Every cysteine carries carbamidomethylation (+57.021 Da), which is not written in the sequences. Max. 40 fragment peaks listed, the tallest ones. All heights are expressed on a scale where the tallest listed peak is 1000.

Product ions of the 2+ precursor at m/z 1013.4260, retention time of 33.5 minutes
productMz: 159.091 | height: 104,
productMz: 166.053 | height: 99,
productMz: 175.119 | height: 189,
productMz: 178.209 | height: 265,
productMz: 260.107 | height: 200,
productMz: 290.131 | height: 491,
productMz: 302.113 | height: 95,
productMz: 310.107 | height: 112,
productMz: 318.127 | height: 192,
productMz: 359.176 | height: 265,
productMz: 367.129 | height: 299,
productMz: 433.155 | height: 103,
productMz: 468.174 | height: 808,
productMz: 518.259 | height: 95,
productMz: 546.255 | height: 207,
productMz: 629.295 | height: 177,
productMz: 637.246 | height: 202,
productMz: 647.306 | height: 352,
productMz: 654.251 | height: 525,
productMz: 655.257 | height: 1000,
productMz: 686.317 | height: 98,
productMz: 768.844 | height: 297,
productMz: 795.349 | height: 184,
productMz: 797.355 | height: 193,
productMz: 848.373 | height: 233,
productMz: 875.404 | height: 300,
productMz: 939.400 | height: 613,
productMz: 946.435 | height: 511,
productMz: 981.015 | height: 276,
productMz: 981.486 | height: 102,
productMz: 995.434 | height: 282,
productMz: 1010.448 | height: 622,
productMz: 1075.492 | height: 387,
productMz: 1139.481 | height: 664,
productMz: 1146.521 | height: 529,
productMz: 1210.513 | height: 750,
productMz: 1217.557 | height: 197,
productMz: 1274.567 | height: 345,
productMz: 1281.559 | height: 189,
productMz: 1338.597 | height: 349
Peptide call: MWDGPTGAAEAGSCAEM[Oxidation]LR
How sure: almost certain
Not ruled out: nothing close
Molecular formula: C82H128N24O30S3; Theoretical neutral mass: 2024.8390 Da; Precursor error: -0.8 ppm; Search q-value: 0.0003
Fragment ions:
productMz: 159.091 | height: 104 | annotation: immonium W,
productMz: 166.053 | height: 99 | annotation: ?,
productMz: 175.119 | height: 189 | annotation: y1,
productMz: 178.209 | height: 265 | annotation: ?,
productMz: 260.107 | height: 200 | annotation: ?,
productMz: 290.131 | height: 491 | annotation: a2,
productMz: 302.113 | height: 95 | annotation: ?,
productMz: 310.107 | height: 112 | annotation: ?,
productMz: 318.127 | height: 192 | annotation: b2,
productMz: 359.176 | height: 265 | annotation: ?,
productMz: 367.129 | height: 299 | annotation: ?,
productMz: 433.155 | height: 103 | annotation: b3,
productMz: 468.174 | height: 808 | annotation: ?,
productMz: 518.259 | height: 95 | annotation: ?,
productMz: 546.255 | height: 207 | annotation: ?,
productMz: 629.295 | height: 177 | annotation: ?,
productMz: 637.246 | height: 202 | annotation: ?,
productMz: 647.306 | height: 352 | annotation: ?,
productMz: 654.251 | height: 525 | annotation: ?,
productMz: 655.257 | height: 1000 | annotation: ?,
productMz: 686.317 | height: 98 | annotation: ?,
productMz: 768.844 | height: 297 | annotation: y15^2,
productMz: 795.349 | height: 184 | annotation: y6,
productMz: 797.355 | height: 193 | annotation: y16^2,
productMz: 848.373 | height: 233 | annotation: ?,
productMz: 875.404 | height: 300 | annotation: y8-CH4SO,
productMz: 939.400 | height: 613 | annotation: y8,
productMz: 946.435 | height: 511 | annotation: y9-CH4SO,
productMz: 981.015 | height: 276 | annotation: ?,
productMz: 981.486 | height: 102 | annotation: ?,
productMz: 995.434 | height: 282 | annotation: ?,
productMz: 1010.448 | height: 622 | annotation: y9,
productMz: 1075.492 | height: 387 | annotation: y10-CH4SO,
productMz: 1139.481 | height: 664 | annotation: y10,
productMz: 1146.521 | height: 529 | annotation: y11-CH4SO,
productMz: 1210.513 | height: 750 | annotation: y11,
productMz: 1217.557 | height: 197 | annotation: y12-CH4SO,
productMz: 1274.567 | height: 345 | annotation: y13-CH4SO,
productMz: 1281.559 | height: 189 | annotation: y12,
productMz: 1338.597 | height: 349 | annotation: ?

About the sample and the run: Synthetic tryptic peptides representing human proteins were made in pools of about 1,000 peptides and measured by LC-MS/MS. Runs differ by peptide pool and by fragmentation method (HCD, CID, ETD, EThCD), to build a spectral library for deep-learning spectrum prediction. Recorded for this sample: run type: standard; material: synthetic tryptic peptide pool. The instrument in this experiment was Orbitrap Fusion ETD; ions were fragmented by HCD. The peptides are synthetic standards.